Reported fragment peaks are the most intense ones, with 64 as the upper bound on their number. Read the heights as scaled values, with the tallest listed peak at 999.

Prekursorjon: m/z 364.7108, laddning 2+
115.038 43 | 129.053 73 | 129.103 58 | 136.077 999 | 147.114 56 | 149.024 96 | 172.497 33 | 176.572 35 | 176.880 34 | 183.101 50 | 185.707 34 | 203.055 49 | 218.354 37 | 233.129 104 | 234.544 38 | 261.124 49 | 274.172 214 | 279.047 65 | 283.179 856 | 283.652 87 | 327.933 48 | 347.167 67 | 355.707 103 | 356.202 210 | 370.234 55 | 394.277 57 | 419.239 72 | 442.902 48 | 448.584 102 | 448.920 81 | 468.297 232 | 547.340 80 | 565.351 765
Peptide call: YPALHK
Probability: 40%
Competing matches: anything else (confidence 60%)
Precursor neutral mass: 727.407 Da
Ion assignments: 129.103 [y1-H2O], 136.077 [imm. Y], 147.114 [y1], 233.129 [a2], 261.124 [b2], 283.179 [y5++], 355.707 [prec-H2O++], 356.202 [prec-NH3++], 468.297 [y4], 565.351 [y5]

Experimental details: Species of origin: Homo sapiens. Protein cleavage by trypsin. Dissociation method: HCD.